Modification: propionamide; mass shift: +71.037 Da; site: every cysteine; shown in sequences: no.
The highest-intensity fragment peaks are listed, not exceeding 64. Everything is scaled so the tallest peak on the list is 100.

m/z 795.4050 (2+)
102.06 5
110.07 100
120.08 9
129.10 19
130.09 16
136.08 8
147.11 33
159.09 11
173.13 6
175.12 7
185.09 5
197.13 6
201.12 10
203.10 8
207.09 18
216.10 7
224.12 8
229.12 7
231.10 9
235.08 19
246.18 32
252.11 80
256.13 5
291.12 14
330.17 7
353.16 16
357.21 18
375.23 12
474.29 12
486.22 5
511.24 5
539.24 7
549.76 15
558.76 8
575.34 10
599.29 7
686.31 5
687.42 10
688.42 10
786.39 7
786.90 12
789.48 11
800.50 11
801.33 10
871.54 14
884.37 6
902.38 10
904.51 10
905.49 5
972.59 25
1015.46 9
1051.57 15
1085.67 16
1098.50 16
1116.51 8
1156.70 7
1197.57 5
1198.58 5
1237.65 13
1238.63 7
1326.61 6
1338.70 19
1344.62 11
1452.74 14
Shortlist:
1. HNTWFDTLTVEVK (0.99)
Theoretical neutral mass: 1588.7886 Da
Intensity explained: 79%
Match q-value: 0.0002
Precursor neutral mass: 1588.795 Da
Residues whose order the peaks leave open: none
Fragment ions: 110.07 = Imm-H, 252.11 = b2, 147.11 = y1, 246.18 = y2, 129.10 = y1-H2O, 1338.70 = y11, 235.08 = b2-NH3, 357.21 = y3-H2O, 130.09 = y1-NH3, 1098.50 = b9-H2O, 353.16 = b3, 1051.57 = y9, 549.76 = b9-H2O++, 1452.74 = y12, 1237.65 = y10, 786.90 = precursor-NH3++, 375.23 = y3, 474.29 = y4, 1344.62 = b11, 159.09 = Imm-W, 789.48 = y7, 902.38 = b7, 801.33 = b6, 688.42 = y6, 201.12 = TV internal, 575.34 = y5, 904.51 = y8, 120.08 = Imm-F, 1015.46 = b8, 224.12 = a2, 1116.51 = b9, 558.76 = b9++, 216.10 = NT internal, 786.39 = precursor-H2O++, 599.29 = b10-H2O++, 229.12 = VE internal, 539.24 = b4, 330.17 = DTL internal, 173.13 = TV-CO internal, 884.37 = b7-H2O, 1326.61 = b11-H2O, 686.31 = b5, 1198.58 = b10-H2O 13C, 1197.57 = b10-H2O, 511.24 = a4, 102.06 = Imm-E

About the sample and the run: The protease here was trypsin. Mass spectrometer: Q Exactive.